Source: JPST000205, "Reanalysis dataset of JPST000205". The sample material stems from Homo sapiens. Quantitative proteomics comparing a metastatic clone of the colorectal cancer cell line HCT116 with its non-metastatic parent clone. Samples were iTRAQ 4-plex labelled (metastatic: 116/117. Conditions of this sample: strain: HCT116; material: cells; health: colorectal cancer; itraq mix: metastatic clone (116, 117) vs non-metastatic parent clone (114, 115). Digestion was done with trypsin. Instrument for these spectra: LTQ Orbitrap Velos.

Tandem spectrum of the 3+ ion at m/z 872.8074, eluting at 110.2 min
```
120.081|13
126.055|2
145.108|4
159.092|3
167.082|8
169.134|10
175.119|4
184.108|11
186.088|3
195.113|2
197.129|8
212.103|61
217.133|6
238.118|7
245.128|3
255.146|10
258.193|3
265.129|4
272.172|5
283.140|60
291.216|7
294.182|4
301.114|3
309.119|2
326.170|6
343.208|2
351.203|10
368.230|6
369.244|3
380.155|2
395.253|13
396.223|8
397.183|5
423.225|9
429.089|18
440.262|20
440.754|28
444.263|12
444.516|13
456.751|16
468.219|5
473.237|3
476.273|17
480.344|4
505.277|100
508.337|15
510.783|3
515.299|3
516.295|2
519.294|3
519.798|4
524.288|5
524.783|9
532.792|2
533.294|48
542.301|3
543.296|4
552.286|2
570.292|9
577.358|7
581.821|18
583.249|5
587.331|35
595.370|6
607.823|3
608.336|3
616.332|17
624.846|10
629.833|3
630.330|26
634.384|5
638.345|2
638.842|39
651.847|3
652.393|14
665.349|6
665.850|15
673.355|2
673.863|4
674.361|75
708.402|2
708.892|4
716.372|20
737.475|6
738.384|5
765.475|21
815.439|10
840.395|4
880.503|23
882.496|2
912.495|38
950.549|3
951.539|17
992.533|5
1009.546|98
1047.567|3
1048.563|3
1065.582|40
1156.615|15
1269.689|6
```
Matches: {"(itraq4)-LHLSGIDANPNALFPPVEFPAPR": "99%"}
Monoisotopic mass: 2615.3982 Da | Precursor error: +0.8 ppm | Matched intensity: 84% | Bond coverage: 22 of 22 | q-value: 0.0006 | Taxon: Homo sapiens | Stretches of unproven order: none
Assignments:
120.081 → F immonium
145.108 → intact tag
169.134 → internal-PV-CO
175.119 → y1+
184.108 → internal-NP-CO
186.088 → internal-AN
195.113 → internal-PP
197.129 → internal-PV
212.103 → internal-NP
217.133 → internal-FP-CO
245.128 → internal-FP
255.146 → y2-NH3+
258.193 → b1+
272.172 → y2+
283.140 → internal-ANP
294.182 → internal-PPV
301.114 → internal-DAN
326.170 → internal-PVE
343.208 → y3+
395.253 → b2+
396.223 → internal-PNAL
397.183 → internal-ANPN
423.225 → internal-PPVE
440.262 → y4+
440.754 → b7++
456.751 → y8++
473.237 → internal-PVEF
476.273 → b8++
480.344 → a3+
505.277 → y9++
508.337 → b3+
524.288 → b9-H2O++
524.783 → b9-NH3++
533.294 → b9++
543.296 → internal-PNALF
570.292 → internal-PPVEF
577.358 → b4-H2O+
581.821 → b10++
587.331 → y5+
595.370 → b4+
629.833 → b11-H2O++
630.330 → b11-NH3++
634.384 → b5-H2O+
638.842 → b11++
652.393 → b5+
665.349 → b12-H2O++
665.850 → b12-NH3++
674.361 → b12++
716.372 → y6+
737.475 → a6+
765.475 → b6+
815.439 → y7+
880.503 → b7+
912.495 → y8+
951.539 → b8+
1009.546 → y9+
1047.567 → b9-H2O+
1048.563 → b9-NH3+
1065.582 → b9+
1156.615 → y10+
1269.689 → y11+